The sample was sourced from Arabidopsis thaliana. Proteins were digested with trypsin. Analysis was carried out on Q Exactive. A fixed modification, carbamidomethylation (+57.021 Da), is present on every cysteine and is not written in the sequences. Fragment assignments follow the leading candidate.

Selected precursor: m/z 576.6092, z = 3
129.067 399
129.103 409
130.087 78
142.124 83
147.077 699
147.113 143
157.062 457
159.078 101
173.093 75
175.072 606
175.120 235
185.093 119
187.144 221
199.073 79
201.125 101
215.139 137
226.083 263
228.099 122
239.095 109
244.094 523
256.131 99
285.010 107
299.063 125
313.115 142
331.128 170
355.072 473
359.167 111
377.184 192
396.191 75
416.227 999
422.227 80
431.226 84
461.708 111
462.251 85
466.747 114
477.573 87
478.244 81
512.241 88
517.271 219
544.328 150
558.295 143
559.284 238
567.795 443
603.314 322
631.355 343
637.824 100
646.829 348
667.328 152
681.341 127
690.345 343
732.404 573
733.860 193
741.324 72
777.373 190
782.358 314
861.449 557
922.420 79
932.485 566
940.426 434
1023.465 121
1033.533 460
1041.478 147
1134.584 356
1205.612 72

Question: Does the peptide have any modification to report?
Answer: No modifications to list.

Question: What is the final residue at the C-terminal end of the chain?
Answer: Arginine, R.

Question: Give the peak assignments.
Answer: y1 +R at 175.120, y4 +PSG at 416.227, y5 +K at 544.328, y6 +S at 631.355, y7 +T at 732.404, y8 +E at 861.449, y8++ at 431.226, y9 +A at 932.485, y9++ at 466.747, y10 +T at 1033.533, y10++ at 517.271, y11 +T at 1134.584, y11++ at 567.795, y12 +A at 1205.612, y12++ at 603.314, y13++ +S at 646.829, y14++ +S at 690.345, y15++ +S at 733.860, y16++ +S at 777.373, b2 +SS at 175.072, y8-H2O++ at 422.227, y11-NH3++ at 559.284, y13-H2O++ at 637.824, y14-H2O++ at 681.341, b2-H2O at 157.062, b3-H2O at 244.094, b4-H2O at 331.128, a2 at 147.077, SA internal at 159.078, AT internal at 173.093, PS internal at 185.093

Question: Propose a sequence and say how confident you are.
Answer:
  SSSSSSATTAETSKPSGR (very high)

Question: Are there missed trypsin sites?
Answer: The peptide contains none.

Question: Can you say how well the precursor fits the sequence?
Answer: The calculated m/z is 576.6063, so the error is +5.1 ppm.

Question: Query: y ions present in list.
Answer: y1, y4, y5, y6, y7, y8, y9, y10, y11, y12, y13, y14, y15 and y16.